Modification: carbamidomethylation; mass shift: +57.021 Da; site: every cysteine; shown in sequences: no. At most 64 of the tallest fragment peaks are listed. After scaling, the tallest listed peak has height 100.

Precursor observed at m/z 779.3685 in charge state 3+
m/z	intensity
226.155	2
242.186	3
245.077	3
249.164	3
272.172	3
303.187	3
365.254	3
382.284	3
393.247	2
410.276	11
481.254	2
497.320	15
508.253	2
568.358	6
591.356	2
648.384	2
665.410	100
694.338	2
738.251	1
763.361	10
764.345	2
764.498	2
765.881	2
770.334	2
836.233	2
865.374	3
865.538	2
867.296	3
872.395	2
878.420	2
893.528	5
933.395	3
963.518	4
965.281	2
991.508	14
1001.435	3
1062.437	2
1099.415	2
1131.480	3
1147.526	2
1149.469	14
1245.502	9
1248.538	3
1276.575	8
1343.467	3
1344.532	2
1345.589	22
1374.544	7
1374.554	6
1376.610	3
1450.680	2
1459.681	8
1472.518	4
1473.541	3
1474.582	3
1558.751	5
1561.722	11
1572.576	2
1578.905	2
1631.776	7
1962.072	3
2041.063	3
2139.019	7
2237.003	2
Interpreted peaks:
* 1345.589 = y11+
* 991.508 = b9+
* 1149.469 = y9+
* 763.361 = b7-H2O+
* 893.528 = b9-H3PO4+
* 963.518 = a9+
* 1248.538 = y10+
* 303.187 = b3-H3PO4+
* 933.395 = y7+
* 694.338 = b6+
* 1062.437 = y8+
* 770.334 = y6+
* 764.345 = b7-NH3+
* 878.420 = b8+
* 481.254 = y4+
Rank 1: R(+6.02)AS(+79.97)PPVSPIPVSEYCESENK(+4.03) (confidence 0.95)
PTMs: a heavy SILAC label on R1, phosphorylation on S3 and a SILAC label on K20
Molecular formula: C90[13C]6H149[2H]4N26O37PS
Monoisotopic mass: 2335.0801 Da
Precursor mass error: +1.5 ppm
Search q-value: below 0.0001
Protein match: Centrosomal protein kizuna (KIZ, Q2M2Z5)
Protein positions: 315-334
Neutral mass: 2335.084 Da
Order not fixed by the main ion series: R1-V6, S7-P8, C15-E16, S17-K20

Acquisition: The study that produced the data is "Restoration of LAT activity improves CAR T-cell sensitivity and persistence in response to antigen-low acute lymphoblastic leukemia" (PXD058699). Organism: Homo sapiens. Digestion protease: trypsin. Instrument = Q Exactive HF-X. These are deconvoluted peaks, so an ion of higher charge, the precursor included, can appear at its 1+ m/z.